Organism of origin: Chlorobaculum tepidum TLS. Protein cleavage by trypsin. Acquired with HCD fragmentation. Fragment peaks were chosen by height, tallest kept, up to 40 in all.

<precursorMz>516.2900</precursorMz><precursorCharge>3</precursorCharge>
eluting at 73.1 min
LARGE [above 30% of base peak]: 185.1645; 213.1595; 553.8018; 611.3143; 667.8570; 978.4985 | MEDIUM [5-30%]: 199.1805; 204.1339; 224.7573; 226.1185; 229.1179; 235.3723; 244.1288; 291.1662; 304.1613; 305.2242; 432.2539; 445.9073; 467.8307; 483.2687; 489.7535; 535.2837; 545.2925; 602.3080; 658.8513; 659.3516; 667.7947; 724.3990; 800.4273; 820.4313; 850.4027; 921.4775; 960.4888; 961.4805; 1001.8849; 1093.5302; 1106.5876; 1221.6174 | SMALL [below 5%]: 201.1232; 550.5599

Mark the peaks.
{"y2 +GK": 204.1339, "y3 +S": 291.1662, "y5 +PF": 535.2837, "y7 +ER": 820.4313, "y8 +T": 921.4775, "y9 +G": 978.4985, "y9^2+": 489.7535, "y10 +K": 1106.5876, "y10^2+": 553.8018, "y11 +D": 1221.6174, "y11^2+": 611.3143, "y12^2+ +I": 667.8570, "y13^2+ +I": 724.3990, "y13^3+": 483.2687, "b2 +VI": 213.1595, "y9-H2O": 960.4888, "y9-NH3": 961.4805, "y10-NH3^2+": 545.2925, "y11-H2O^2+": 602.3080, "y12-H2O^2+": 658.8513, "a2": 185.1645, "internal ID-CO": 201.1232, "internal ID": 229.1179, "internal DK": 244.1288}

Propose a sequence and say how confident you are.
VIIDKGTERPFSGK, probability 0.99